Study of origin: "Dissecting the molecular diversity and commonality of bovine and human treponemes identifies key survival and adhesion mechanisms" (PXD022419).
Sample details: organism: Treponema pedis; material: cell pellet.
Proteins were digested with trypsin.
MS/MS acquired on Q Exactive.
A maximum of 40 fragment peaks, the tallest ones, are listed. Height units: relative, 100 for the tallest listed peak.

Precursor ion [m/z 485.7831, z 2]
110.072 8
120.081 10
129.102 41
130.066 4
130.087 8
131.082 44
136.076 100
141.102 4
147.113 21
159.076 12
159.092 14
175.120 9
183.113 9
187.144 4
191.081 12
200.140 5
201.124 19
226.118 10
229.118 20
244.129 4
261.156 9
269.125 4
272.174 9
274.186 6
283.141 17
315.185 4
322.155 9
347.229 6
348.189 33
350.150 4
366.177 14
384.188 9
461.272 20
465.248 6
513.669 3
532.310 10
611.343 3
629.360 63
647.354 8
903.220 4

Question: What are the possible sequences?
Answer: IDIPGQTVK
Confidence: 98%
Other contenders: none in contention

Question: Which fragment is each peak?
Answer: y6 at 629.360 | y1-H2O at 129.102 | y1 at 147.113 | b2 at 229.118 | a2 at 201.124 | int. PGQ at 283.141 | y5 at 532.310 | int. PGQT at 384.188 | y1-NH3 at 130.087 | y3 at 347.229 | y6^2+ at 315.185

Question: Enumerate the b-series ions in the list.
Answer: b2.